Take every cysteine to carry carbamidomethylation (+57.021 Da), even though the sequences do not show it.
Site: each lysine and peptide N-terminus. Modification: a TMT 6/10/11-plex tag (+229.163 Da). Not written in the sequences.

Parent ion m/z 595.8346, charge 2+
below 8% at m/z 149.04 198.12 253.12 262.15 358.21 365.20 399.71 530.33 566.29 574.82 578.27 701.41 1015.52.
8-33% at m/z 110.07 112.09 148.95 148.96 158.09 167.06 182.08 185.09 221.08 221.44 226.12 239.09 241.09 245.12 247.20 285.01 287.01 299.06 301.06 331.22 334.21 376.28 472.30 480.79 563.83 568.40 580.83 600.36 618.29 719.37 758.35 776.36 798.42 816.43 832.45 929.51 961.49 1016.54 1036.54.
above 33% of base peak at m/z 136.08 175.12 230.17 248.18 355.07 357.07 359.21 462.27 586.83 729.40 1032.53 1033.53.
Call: ELQESLSR
Estimated probability: 99%
PTMs: only the fixed ones | Elemental formula: C47[13C]4H88N13[15N]O18 | Theoretical neutral mass: 1189.6506 Da | Explained intensity: 44% | Protein: Protein phosphatase CheZ (DQK91_07090, A0A6P1ZK76) | Residues: 34-41 | Organism: Oceanidesulfovibrio marinus | Measured neutral mass: 1189.655 Da | Order taken from the database: none
Labelled peaks: 175.12 y1, 262.15 y2, 462.27 y4, 719.37 y6, 832.45 y7, 359.21 b1, 472.30 b2, 600.36 b3, 729.40 b4, 816.43 b5, 929.51 b6, 1016.54 b7, 158.09 y1-NH3, 245.12 y2-NH3, 358.21 y3-NH3, 798.42 b5-H2O, 331.22 a1, 586.83 precursor-H2O 2+, 112.09 immonium R-NH3, 230.17 tag ion

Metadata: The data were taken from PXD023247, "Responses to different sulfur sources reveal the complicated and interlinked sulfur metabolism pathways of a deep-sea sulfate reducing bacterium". The biological material was derived from Oceanidesulfovibrio marinus. The sample: run type: fraction series; strain: CS1; material: cells. Enzymatic digestion was performed using trypsin. The spectra come from Q Exactive Plus, and fragmentation was by HCD.